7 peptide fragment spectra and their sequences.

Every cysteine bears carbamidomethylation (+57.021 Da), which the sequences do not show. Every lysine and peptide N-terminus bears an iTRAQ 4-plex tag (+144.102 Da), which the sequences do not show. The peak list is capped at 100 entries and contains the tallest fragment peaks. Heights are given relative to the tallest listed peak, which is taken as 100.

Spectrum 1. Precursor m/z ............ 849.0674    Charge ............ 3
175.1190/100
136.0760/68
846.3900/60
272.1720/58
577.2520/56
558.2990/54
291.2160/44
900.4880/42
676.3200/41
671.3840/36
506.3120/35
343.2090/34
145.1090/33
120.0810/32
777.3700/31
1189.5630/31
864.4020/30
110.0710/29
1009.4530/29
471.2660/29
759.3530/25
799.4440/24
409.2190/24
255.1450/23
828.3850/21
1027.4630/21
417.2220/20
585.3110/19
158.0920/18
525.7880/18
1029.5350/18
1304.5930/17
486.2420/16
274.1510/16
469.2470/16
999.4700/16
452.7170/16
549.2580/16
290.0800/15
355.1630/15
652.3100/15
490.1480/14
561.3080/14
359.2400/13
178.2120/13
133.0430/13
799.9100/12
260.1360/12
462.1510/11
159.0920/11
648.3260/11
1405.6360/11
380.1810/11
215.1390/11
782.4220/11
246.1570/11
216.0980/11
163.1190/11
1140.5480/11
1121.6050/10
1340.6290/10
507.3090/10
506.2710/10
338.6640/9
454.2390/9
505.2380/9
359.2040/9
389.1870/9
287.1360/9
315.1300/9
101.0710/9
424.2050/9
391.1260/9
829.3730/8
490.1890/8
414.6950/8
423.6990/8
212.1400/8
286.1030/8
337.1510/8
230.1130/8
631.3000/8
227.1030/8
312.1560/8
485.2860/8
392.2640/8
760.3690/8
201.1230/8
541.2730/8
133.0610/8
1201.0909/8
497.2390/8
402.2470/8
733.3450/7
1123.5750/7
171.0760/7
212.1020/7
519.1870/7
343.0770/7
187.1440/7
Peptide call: GTNCVTSYLTDCETQLSQAPR (firm)
Modifications: only the fixed ones | Calculated monoisotopic mass: 2544.1706 Da | Source protein: Fatty-acid amide hydrolase 1 (Faah, O08914) | Residues the ladder does not order: G1-N3
Assignments:
- Q immonium, 101.0710
- C(cam) immonium, 133.0430
- Y immonium, 136.0760
- tag ion, 145.1090
- y1-NH3+, 158.0920
- y1+, 175.1190
- internal LT-CO, 187.1440
- internal VT, 201.1230
- internal TQ-H2O, 212.1020
- internal LT, 215.1390
- internal TN, 216.0980
- internal TQ, 230.1130
- y2-NH3+, 255.1450
- y2+, 272.1720
- internal SQA, 287.1360
- internal CE, 290.0800
- y3+, 343.2090
- internal CET, 391.1260
- b3+, 417.2220
- y4-NH3+, 454.2390
- y4+, 471.2660
- internal CETQ, 519.1870
- y5-NH3+, 541.2730
- a4+, 549.2580
- y5+, 558.2990
- b4+, 577.2520
- a5+, 648.3260
- y6+, 671.3840
- b5+, 676.3200
- b6-H2O+, 759.3530
- b6+, 777.3700
- y7-NH3+, 782.4220
- y7+, 799.4440
- b7-H2O+, 846.3900
- b7+, 864.4020
- y8+, 900.4880
- a8+, 999.4700
- b8-H2O+, 1009.4530
- b8+, 1027.4630
- y9+, 1029.5350
- b9+, 1140.5480
- y10+, 1189.5630
- y11+, 1304.5930
- y12+, 1405.6360

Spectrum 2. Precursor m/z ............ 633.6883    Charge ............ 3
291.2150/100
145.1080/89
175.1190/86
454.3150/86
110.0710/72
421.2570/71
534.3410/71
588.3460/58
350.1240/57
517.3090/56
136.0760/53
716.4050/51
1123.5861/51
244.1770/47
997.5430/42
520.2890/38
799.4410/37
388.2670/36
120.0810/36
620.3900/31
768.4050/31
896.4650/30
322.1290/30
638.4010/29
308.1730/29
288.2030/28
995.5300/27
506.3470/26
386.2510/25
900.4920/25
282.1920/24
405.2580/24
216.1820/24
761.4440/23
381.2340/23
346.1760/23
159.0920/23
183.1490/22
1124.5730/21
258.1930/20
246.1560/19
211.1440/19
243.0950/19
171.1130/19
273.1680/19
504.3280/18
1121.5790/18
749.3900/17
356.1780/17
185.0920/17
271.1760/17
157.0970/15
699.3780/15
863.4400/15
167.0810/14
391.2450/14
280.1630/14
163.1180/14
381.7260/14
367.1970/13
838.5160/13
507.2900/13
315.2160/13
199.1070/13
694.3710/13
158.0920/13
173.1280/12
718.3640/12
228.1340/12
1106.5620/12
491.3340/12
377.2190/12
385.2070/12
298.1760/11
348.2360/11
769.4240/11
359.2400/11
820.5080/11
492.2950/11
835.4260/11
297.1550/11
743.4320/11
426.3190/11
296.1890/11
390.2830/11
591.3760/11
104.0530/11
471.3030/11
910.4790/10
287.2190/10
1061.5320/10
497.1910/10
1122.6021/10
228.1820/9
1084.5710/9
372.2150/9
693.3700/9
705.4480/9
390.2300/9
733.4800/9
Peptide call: VPLPSLSPTM[Oxidation]QAGTIAR (firm)
Modifications: oxidation on M10 | Calculated monoisotopic mass: 1898.0417 Da | Source protein: Dihydrolipoyllysine-residue acetyltransferase component of pyruvate dehydrogenase complex, mitochondrial (Dlat, Q8BMF4) | Residues the ladder does not order: P2-L3, P4-S5, L6-S7, P8-T9, G13-T14
Assignments:
- M immonium, 104.0530
- tag ion, 145.1080
- y1-NH3+, 158.0920
- y1+, 175.1190
- a1+, 216.1820
- b1+, 244.1770
- y2+, 246.1560
- internal LPS-H2O, 280.1630
- internal LPS, 298.1760
- y3+, 359.2400
- internal PSLS, 385.2070
- a3+, 426.3190
- b3+, 454.3150
- y5+, 517.3090
- y6+, 588.3460
- b5-H2O+, 620.3900
- b5+, 638.4010
- y7-NH3+, 699.3780
- y7+, 716.4050
- b6-H2O+, 733.4800
- y8-CH4SO+, 799.4410
- b7-H2O+, 820.5080
- b7+, 838.5160
- y8+, 863.4400
- y9-CH4SO+, 900.4920
- y10-CH4SO+, 997.5430
- y10+, 1061.5320
- y11-CH4SO+, 1084.5710

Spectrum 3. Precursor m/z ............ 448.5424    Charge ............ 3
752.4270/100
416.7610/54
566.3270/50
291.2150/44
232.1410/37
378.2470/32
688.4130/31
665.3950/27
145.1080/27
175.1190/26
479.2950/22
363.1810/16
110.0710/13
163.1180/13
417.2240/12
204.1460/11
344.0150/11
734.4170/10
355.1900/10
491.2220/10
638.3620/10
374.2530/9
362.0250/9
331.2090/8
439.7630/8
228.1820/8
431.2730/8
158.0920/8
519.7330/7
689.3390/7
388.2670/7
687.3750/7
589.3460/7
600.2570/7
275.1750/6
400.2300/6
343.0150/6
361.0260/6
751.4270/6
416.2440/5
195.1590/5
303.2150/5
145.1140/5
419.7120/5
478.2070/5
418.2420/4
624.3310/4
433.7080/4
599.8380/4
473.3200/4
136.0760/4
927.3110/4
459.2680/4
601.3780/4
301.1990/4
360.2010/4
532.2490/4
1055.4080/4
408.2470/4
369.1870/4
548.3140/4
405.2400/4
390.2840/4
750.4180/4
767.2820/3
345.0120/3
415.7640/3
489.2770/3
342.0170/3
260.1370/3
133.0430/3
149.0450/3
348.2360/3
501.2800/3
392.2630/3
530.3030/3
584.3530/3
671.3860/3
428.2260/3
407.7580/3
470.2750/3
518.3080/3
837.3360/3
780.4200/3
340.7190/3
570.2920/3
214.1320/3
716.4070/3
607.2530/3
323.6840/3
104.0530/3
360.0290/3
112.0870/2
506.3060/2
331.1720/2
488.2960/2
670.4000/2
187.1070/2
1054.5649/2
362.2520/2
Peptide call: KCCEDGMR (good)
Modifications: only the fixed ones | Calculated monoisotopic mass: 1342.6035 Da | Residues the ladder does not order: none
Assignments:
- M immonium, 104.0530
- R-NH3 immonium, 112.0870
- C(cam) immonium, 133.0430
- tag ion, 145.1080
- y1-NH3+, 158.0920
- y1+, 175.1190
- y3+, 363.1810
- b3++, 369.1870
- b4++, 433.7080
- y4+, 478.2070
- b5++, 491.2220
- b6++, 519.7330
- y5+, 607.2530
- y6+, 767.2820
- y7+, 927.3110

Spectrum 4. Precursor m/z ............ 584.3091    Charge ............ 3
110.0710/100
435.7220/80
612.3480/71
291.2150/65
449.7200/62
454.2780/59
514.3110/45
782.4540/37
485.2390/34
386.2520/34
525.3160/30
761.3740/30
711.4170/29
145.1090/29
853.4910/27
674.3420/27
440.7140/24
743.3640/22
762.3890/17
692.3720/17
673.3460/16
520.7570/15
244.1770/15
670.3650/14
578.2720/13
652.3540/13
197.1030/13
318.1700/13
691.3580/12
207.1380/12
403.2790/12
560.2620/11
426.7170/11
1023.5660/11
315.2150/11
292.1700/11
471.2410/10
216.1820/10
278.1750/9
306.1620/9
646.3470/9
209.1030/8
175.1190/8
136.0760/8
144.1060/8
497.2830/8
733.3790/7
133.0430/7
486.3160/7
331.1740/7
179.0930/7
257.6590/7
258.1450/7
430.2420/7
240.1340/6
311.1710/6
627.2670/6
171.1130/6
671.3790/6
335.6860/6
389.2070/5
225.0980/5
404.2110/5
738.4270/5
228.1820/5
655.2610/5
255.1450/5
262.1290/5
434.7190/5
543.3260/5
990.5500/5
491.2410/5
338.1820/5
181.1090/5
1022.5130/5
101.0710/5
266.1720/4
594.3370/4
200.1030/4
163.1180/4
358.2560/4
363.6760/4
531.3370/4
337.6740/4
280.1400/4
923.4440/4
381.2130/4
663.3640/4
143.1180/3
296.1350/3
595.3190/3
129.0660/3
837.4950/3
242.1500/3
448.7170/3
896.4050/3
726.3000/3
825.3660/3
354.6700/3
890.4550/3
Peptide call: VAAQCSHAAVSAYK (firm)
Modifications: only the fixed ones | Calculated monoisotopic mass: 1749.9076 Da | Source protein: Peptidyl-tRNA hydrolase 2, mitochondrial (Ptrh2, Q8R2Y8) | Residues the ladder does not order: none
Assignments:
- Q immonium, 101.0710
- H immonium, 110.0710
- C(cam) immonium, 133.0430
- Y immonium, 136.0760
- internal AV-CO, 143.1180
- tag ion, 145.1090
- internal AV, 171.1130
- internal HA-CO, 181.1090
- internal SH-CO, 197.1030
- internal AQ, 200.1030
- internal HA, 209.1030
- a1+, 216.1820
- internal SH, 225.0980
- internal AVS-H2O, 240.1340
- internal AAV, 242.1500
- b1+, 244.1770
- internal AVS, 258.1450
- internal HAA, 280.1400
- y1+, 291.2150
- internal SHA, 296.1350
- b2+, 315.2150
- a3+, 358.2560
- b3+, 386.2520
- b7-H2O++, 440.7140
- b7++, 449.7200
- y2+, 454.2780
- b8++, 485.2390
- a4+, 486.3160
- b4-NH3+, 497.2830
- b4+, 514.3110
- b9++, 520.7570
- y3+, 525.3160
- y4-H2O+, 594.3370
- y4-NH3+, 595.3190
- y4+, 612.3480
- a5+, 646.3470
- b5+, 674.3420
- y5+, 711.4170
- a6+, 733.3790
- b6-H2O+, 743.3640
- b6+, 761.3740
- y6+, 782.4540
- y7+, 853.4910
- y8+, 990.5500

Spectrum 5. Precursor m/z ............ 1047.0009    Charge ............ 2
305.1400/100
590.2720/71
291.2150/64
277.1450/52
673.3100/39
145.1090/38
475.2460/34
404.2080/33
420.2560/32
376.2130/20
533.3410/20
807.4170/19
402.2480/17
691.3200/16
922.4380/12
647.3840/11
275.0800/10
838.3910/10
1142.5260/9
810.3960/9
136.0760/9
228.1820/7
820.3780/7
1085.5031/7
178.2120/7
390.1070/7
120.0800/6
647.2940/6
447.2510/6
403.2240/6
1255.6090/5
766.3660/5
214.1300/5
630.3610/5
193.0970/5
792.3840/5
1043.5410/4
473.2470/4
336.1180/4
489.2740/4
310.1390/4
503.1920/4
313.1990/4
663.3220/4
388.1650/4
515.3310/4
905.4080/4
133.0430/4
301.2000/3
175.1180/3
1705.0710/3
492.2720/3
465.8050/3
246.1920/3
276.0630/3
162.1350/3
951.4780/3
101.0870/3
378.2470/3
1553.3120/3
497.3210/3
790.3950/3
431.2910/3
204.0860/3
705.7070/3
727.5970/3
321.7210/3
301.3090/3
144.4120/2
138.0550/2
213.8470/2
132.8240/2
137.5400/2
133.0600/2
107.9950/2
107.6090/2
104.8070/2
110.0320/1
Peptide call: CVADTFLGYDCNLEK (firm)
Modifications: only the fixed ones | Calculated monoisotopic mass: 2091.9849 Da | Source protein: Disintegrin and metalloproteinase domain-containing protein 2 (Adam2, Q60718) | Residues the ladder does not order: none
Assignments:
- F immonium, 120.0800
- C(cam) immonium, 133.0430
- Y immonium, 136.0760
- tag ion, 145.1090
- internal CN, 275.0800
- internal DC, 276.0630
- a1+, 277.1450
- y1+, 291.2150
- b1+, 305.1400
- internal GYD, 336.1180
- a2+, 376.2130
- internal CNL, 388.1650
- internal DCN, 390.1070
- y2-H2O+, 402.2480
- b2+, 404.2080
- y2+, 420.2560
- a3+, 447.2510
- b3+, 475.2460
- internal DCNL, 503.1920
- y3-H2O+, 515.3310
- y3+, 533.3410
- b4+, 590.2720
- y4-NH3+, 630.3610
- y4+, 647.3840
- a5+, 663.3220
- b5-H2O+, 673.3100
- b5+, 691.3200
- y5-NH3+, 790.3950
- y5+, 807.4170
- a6+, 810.3960
- b6-H2O+, 820.3780
- b6+, 838.3910
- y6-NH3+, 905.4080
- y6+, 922.4380
- b7+, 951.4780
- y7+, 1085.5031
- y8+, 1142.5260
- y9+, 1255.6090

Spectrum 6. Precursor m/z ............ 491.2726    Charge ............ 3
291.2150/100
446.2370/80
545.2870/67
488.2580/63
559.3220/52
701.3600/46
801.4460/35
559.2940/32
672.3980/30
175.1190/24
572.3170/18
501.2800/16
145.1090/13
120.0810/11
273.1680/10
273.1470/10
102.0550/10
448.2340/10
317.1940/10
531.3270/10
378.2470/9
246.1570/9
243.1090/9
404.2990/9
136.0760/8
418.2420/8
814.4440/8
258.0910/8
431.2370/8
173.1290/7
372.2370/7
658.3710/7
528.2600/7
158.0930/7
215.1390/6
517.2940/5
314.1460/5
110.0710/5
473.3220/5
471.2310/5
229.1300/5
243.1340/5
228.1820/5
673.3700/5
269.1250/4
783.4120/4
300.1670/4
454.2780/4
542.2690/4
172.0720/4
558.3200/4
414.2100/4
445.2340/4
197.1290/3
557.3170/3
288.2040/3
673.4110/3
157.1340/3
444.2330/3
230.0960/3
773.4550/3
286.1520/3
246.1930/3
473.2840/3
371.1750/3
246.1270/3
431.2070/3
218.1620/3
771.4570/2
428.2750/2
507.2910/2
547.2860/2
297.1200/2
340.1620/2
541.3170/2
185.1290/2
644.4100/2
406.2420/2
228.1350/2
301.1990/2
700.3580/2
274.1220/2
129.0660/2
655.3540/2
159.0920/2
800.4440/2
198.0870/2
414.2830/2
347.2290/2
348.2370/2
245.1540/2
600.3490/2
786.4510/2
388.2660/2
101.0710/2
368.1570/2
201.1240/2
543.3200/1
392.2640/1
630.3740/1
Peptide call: QVEAELLPCLR (firm)
Modifications: only the fixed ones | Calculated monoisotopic mass: 1470.7986 Da | Source protein: Aflatoxin B1 aldehyde reductase member 2 (Akr7a2, Q8CG76) | Residues the ladder does not order: none
Assignments:
- Q immonium, 101.0710
- E immonium, 102.0550
- tag ion, 145.1090
- y1-NH3+, 158.0930
- y1+, 175.1190
- y4++, 273.1470
- b1+, 273.1680
- y2+, 288.2040
- internal LPC, 371.1750
- b2+, 372.2370
- y3-NH3+, 431.2070
- y3+, 448.2340
- a3+, 473.2840
- b3+, 501.2800
- y4-NH3+, 528.2600
- y4+, 545.2870
- b4+, 572.3170
- y5+, 658.3710
- b5+, 701.3600
- y6+, 771.4570
- a6+, 786.4510
- b6+, 814.4440

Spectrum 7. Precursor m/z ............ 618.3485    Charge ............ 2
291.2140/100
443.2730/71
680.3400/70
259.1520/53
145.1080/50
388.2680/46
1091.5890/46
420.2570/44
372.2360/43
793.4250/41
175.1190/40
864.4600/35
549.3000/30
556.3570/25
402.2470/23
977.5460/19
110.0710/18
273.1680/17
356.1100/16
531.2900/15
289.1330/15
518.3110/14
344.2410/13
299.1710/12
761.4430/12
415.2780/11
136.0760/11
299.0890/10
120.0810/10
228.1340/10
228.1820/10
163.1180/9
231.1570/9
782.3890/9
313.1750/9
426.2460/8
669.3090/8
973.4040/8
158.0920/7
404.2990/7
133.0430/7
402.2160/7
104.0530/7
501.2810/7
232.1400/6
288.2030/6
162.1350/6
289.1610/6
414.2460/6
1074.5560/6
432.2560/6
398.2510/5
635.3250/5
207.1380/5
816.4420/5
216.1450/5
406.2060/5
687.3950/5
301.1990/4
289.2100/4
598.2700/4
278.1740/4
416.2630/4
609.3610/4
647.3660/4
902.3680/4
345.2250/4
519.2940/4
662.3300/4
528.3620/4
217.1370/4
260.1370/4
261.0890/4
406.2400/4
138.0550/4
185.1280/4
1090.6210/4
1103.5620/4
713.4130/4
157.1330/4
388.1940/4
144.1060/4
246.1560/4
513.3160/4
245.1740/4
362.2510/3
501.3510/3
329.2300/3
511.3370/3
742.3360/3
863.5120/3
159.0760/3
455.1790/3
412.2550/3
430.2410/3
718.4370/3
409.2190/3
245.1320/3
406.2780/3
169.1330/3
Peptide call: NLAIMEEK (firm)
Modifications: only the fixed ones | Calculated monoisotopic mass: 1234.6835 Da | Source protein: Cation channel sperm-associated protein 3 (Catsper3, Q80W99) | Residues the ladder does not order: none
Assignments:
- M immonium, 104.0530
- tag ion, 145.1080
- internal LA-CO, 157.1330
- internal LA, 185.1280
- internal IM-CO, 217.1370
- a1+, 231.1570
- internal IM, 245.1320
- b1+, 259.1520
- internal ME, 261.0890
- y1+, 291.2140
- a2+, 344.2410
- b2+, 372.2360
- y2-H2O+, 402.2470
- a3+, 415.2780
- y2+, 420.2570
- b3-NH3+, 426.2460
- b3+, 443.2730
- a4+, 528.3620
- y3-H2O+, 531.2900
- y3+, 549.3000
- b4+, 556.3570
- y4-H2O+, 662.3300
- y4+, 680.3400
- b5+, 687.3950
- y5+, 793.4250
- b6+, 816.4420
- y6+, 864.4600
- y7+, 977.5460

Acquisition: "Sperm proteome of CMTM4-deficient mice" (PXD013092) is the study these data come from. Species sampled: Mus musculus. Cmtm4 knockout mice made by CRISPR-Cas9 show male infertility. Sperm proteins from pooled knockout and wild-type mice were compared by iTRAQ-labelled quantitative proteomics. Sample details: material: sperm; itraq mix: Cmtm4 knockout and wild type. The protease here was trypsin. Instrument used: Q Exactive.